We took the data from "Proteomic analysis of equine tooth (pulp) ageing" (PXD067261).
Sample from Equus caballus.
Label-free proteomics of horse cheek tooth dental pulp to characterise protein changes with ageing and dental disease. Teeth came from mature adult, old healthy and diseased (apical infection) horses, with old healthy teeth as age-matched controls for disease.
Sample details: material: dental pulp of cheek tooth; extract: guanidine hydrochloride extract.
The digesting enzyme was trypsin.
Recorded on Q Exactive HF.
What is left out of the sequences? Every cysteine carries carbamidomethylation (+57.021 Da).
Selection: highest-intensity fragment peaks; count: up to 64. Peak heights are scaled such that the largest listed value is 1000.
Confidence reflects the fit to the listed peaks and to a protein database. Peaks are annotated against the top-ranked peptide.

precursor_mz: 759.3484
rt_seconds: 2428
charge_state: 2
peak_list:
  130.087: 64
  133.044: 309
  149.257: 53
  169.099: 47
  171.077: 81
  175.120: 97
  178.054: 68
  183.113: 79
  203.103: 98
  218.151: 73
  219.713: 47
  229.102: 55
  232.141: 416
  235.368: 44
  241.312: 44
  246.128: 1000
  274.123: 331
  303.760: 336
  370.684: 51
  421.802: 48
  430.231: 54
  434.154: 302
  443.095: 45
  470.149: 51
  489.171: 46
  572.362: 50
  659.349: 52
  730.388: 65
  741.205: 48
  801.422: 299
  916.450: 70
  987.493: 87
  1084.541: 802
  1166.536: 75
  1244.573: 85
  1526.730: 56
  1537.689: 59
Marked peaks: 175.120 -> y1 +R, 232.141 -> y2 +G, 659.349 -> y6, 730.388 -> y7 +A, 801.422 -> y8 +A, 916.450 -> y9 +D, 987.493 -> y10 +A, 1084.541 -> y11 +P, 1244.573 -> y12 +C, 274.123 -> b2 +CL, 434.154 -> b3 +C, 133.044 -> a1, 246.128 -> a2, 169.099 -> int. PA
Candidate: CLCPADAALQADGR (0.99)
Modifications: only the fixed ones; Mass error: +4.0 ppm; Backbone bonds with an ion: 9 of 13; Protein match: Thrombomodulin (THBD, F6PNE7); Stretches of unproven order: C1-L2, L9-D12